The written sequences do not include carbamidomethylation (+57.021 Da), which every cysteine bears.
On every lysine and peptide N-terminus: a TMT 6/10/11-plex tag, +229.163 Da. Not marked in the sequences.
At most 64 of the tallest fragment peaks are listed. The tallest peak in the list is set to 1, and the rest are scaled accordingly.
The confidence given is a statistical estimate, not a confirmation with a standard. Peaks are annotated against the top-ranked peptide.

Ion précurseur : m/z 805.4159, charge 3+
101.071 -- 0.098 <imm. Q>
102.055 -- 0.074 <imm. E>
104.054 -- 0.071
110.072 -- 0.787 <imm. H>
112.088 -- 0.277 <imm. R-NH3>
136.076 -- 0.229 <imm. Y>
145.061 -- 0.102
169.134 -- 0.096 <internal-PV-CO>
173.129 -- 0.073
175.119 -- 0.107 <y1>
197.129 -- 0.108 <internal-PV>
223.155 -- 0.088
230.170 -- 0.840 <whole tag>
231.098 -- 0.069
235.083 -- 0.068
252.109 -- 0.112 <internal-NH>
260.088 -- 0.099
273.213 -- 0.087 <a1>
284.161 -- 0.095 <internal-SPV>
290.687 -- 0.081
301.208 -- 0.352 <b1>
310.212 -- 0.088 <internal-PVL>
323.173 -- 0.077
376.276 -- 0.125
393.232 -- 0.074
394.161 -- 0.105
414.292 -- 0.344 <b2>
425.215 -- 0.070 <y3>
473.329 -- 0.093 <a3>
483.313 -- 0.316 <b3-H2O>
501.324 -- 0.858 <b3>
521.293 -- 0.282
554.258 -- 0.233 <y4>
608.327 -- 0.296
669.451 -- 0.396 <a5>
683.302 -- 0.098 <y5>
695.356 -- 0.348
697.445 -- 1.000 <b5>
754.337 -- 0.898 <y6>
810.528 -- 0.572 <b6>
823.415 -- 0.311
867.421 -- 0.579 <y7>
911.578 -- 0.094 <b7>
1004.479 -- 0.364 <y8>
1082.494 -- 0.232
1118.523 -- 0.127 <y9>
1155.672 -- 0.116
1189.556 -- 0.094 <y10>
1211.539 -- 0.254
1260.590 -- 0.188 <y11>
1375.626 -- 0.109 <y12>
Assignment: AISPVLTQDAANHIAEEYSR 0.99
Modified residues: only the fixed ones
Chemical formula: C102[13C]4H169N28[15N]O35
Monoisotopic mass: 2413.2440 Da
Share of listed intensity explained: 77%
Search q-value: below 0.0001
Species: Danio rerio
Measured neutral mass: 2413.226 Da
Residues whose order the peaks leave open: P4-V5, Y18-S19

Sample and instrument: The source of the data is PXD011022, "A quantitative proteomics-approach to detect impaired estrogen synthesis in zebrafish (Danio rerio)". The sample under study is from Danio rerio. Sample details: material: testis; time: 21 days exposure. Digest: trypsin. Recorded on Q Exactive.